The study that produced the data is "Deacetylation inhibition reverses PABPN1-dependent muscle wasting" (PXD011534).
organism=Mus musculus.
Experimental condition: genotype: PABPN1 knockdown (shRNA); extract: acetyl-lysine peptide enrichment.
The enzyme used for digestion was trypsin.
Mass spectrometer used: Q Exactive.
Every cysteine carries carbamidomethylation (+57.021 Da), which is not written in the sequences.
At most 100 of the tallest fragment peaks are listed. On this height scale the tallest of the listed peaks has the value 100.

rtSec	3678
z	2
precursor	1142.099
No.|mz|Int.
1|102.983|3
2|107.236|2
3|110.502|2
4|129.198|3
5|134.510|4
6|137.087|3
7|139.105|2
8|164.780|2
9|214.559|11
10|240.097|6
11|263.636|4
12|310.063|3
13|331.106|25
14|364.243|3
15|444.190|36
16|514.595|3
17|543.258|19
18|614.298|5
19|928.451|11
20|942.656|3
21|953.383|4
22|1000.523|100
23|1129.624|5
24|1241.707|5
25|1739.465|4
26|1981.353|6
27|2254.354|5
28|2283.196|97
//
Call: [Acetyl]-ACGLVASNLNLKPGECLK[Acetyl]VR 90%
Mods: acetylation on the N-terminus and acetylation on K18; Monoisotopic mass: 2282.1875 Da; Explained intensity: 79%; Backbone bonds with an ion: 7 of 19; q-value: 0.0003; Protein match: Galectin-1 (Lgals1, P16045); Protein's organism: Mus musculus; Measured neutral mass: 2282.183 Da
Assignments: 1000.523 (y8); 2283.196 (precursor); 444.190 (b4); 331.106 (b3); 543.258 (b5); 928.451 (b9); 614.298 (b6); 1241.707 (y10)